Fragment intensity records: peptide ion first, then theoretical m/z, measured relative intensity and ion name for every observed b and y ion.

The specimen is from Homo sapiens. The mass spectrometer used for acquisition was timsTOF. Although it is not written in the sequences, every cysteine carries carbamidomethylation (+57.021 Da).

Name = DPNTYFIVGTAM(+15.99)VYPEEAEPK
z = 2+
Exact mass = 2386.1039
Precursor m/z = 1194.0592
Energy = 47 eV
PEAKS
(851.393, 999) (b7+)
(1208.550, 986) (y10+)
(244.166, 972) (y2+)
(799.383, 972) (y7+)
(738.309, 932) (b6+)
(1279.588, 839) (y11+)
(428.178, 773) (b4+)
(1326.604, 626) (b12+)
(1108.531, 586) (b10+)
(950.462, 559) (b8+)
(1437.657, 493) (y13+)
(962.447, 400) (y8+)
END

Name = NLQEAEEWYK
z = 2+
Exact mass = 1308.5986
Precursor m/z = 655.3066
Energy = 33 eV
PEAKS
(954.420, 999) (y7+)
(1082.479, 540) (y8+)
(825.378, 480) (y6+)
(754.341, 452) (y5+)
(356.193, 434) (b3+)
(310.176, 374) (y2+)
(685.315, 335) (b6+)
(228.134, 311) (b2+)
(625.298, 304) (y4+)
(485.235, 279) (b4+)
(556.273, 233) (b5+)
(1000.437, 187) (b8+)
(496.255, 131) (y3+)
(1163.500, 117) (b9+)
(1195.563, 95) (y9+)
END

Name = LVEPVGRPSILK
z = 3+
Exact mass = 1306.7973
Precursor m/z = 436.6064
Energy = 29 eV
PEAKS
(213.160, 999) (b2+)
(260.197, 892) (y2+)
(483.808, 885) (y9++)
(595.345, 835) (b6+)
(460.313, 799) (y4+)
(966.609, 792) (y9+)
(435.282, 778) (y8++)
(548.330, 685) (y10++)
(557.366, 657) (y5+)
(770.488, 592) (y7+)
(869.557, 564) (y8+)
(935.531, 300) (b9+)
END

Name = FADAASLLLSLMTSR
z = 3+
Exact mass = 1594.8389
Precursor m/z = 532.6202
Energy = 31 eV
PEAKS
(363.199, 999) (y3+)
(694.355, 989) (y6+)
(494.239, 918) (y4+)
(676.330, 877) (b7+)
(789.414, 612) (b8+)
(807.439, 540) (y7+)
(405.177, 489) (b4+)
(1120.639, 326) (y10+)
END

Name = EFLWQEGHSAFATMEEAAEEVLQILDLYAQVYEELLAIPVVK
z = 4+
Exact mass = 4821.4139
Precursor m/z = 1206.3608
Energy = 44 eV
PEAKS
(442.302, 999) (y4+)
(982.928, 717) (b17++)
(750.937, 673) (y13++)
(390.202, 560) (b3+)
(1018.446, 526) (b18++)
(1147.489, 507) (b20++)
(1082.968, 487) (b19++)
(1215.698, 487) (y21++)
(982.043, 473) (y17++)
(947.409, 468) (b16++)
(1159.156, 448) (y20++)
(704.340, 443) (b5+)
(626.424, 414) (y6+)
(1253.565, 395) (b22++)
(246.181, 385) (y2+)
(981.634, 346) (y9+)
(555.386, 331) (y5+)
(882.888, 327) (b15++)
(1110.677, 322) (y10+)
(1185.532, 317) (b10+)
(1488.192, 307) (b26++)
(1197.023, 288) (b21++)
(1317.594, 283) (b23++)
(1374.136, 268) (b24++)
(1273.740, 263) (y11+)
(1626.266, 229) (b28++)
(739.508, 205) (y7+)
(1429.794, 180) (y25++)
(637.374, 117) (y11++)
END

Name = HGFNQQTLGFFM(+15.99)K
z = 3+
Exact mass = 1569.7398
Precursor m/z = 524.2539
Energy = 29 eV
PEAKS
(441.217, 999) (y3+)
(342.156, 897) (b3+)
(645.307, 745) (y5+)
(379.699, 720) (y6++)
(758.391, 667) (y6+)
(292.632, 651) (b5++)
(294.148, 585) (y2+)
(407.186, 565) (b7++)
(813.364, 520) (b7+)
(584.258, 495) (b5+)
(356.662, 491) (b6++)
(430.223, 410) (y7++)
(456.199, 410) (b4+)
(588.285, 369) (y4+)
(712.316, 299) (b6+)
(926.448, 197) (b8+)
(983.469, 184) (b9+)
(987.497, 176) (y8+)
(558.281, 172) (y9++)
(859.438, 127) (y7+)
END